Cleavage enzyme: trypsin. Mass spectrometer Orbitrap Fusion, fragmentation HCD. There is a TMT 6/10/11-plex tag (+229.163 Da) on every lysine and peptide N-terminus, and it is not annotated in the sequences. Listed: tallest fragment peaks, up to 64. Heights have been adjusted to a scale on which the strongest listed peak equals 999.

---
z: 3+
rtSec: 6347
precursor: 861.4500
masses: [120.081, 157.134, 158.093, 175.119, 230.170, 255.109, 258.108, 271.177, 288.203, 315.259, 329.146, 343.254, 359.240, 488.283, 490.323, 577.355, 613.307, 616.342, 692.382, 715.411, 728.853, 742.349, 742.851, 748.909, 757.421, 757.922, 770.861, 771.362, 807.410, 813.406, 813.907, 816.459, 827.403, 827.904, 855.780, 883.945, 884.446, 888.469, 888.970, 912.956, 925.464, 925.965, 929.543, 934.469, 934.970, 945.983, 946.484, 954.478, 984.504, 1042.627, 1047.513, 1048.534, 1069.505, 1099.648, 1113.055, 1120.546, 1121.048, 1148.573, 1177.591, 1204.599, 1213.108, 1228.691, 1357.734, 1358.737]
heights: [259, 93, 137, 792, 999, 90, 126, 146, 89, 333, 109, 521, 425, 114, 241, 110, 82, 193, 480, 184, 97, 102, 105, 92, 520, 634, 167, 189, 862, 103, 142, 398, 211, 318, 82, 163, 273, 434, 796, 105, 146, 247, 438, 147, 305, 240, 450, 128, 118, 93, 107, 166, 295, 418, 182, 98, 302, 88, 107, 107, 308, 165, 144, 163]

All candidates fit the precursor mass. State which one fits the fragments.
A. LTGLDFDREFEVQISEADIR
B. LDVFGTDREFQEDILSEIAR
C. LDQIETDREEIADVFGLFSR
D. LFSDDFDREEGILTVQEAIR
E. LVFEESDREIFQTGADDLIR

D: LFSDDFDREEGILTVQEAIR. Matched b and y ions by option: 5 for A, 6 for B, 5 for C, 29 for D and 5 for E.

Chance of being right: 0.99
Peak annotations:
120.081  F immonium
158.093  y1-NH3
175.119  y1
230.170  intact tag
258.108  int. QE
271.177  y2-NH3
288.203  y2
315.259  a1
329.146  int. QEA
343.254  b1
359.240  y3
488.283  y4
490.323  b2
577.355  b3
613.307  b8²⁺
616.342  y5
692.382  b4
715.411  y6
742.349  b10²⁺
742.851  b10²⁺ M+1
748.909  y13-NH3²⁺
757.421  y13²⁺
757.922  y13²⁺ M+1
770.861  b11²⁺
771.362  b11²⁺ M+1
807.410  b5
816.459  y7
827.403  b12²⁺
827.904  b12²⁺ M+1
855.780  prec-NH3³⁺
883.945  b13²⁺
884.446  b13²⁺ M+1
888.469  y15²⁺
888.970  y15²⁺ M+1
925.464  b14-H2O²⁺
925.965  b14-H2O²⁺ M+1
929.543  y8
934.469  b14²⁺
934.970  b14²⁺ M+1
945.983  y16²⁺
946.484  y16²⁺ M+1
954.478  b6
1042.627  y9
1069.505  b7
1099.648  y10
1120.546  y19²⁺
1228.691  y11
1357.734  y12
1358.737  y12 M+1